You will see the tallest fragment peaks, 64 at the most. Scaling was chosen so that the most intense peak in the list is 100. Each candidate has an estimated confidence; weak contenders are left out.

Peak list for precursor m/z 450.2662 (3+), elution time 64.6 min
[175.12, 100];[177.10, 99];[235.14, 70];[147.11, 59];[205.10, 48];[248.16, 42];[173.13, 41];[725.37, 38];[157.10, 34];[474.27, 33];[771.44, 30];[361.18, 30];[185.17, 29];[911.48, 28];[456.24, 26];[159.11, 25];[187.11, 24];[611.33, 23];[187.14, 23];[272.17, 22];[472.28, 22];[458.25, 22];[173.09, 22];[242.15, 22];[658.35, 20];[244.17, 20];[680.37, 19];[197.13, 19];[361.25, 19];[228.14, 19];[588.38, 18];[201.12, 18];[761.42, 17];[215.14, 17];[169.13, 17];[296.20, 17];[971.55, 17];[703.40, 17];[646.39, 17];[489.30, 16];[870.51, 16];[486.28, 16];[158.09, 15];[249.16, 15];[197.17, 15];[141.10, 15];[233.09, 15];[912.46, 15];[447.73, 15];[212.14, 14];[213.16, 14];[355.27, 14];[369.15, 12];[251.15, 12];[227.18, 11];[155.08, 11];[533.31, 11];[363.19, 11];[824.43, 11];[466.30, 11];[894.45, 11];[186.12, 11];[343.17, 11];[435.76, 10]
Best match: KILQYDVQITK (confident, 99%)
PTMs: none; Chemical formula: C62H105N15O18; Calculated monoisotopic mass: 1347.7762 Da; Explained intensity: 18%; Bonds covered: 7 of 10; Neutral mass: 1347.777 Da
Annotated peaks: 147.11 [y1]; 248.16 [y2]; 361.25 [y3]; 489.30 [y4]; 588.38 [y5]; 703.40 [y6]; 355.27 [b3]; 646.39 [b5]; 761.42 [b6]; 472.28 [y4-NH3]; 169.13 [b3-H2O++]; 466.30 [b4-NH3]
Probably co-isolated: GFTMSVNHLADR (3+, m/z 449.89): 175.12 [y1]; 205.10 [b2]; 361.18 [y3]; 474.27 [y4]; 611.33 [y5]; 725.37 [y6]; 824.43 [y7]; 911.48 [y8]

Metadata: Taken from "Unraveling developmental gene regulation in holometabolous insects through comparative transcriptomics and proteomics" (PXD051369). Sample source (organism): Bombyx mori. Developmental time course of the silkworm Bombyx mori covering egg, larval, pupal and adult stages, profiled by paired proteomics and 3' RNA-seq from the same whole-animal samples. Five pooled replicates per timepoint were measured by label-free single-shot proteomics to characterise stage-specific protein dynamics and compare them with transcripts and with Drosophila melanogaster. Experimental condition: material: whole animal; time: egg, freshly laid (white); stage: egg. Digestion: trypsin. Acquisition details: instrument Orbitrap Exploris 480, fragmentation HCD.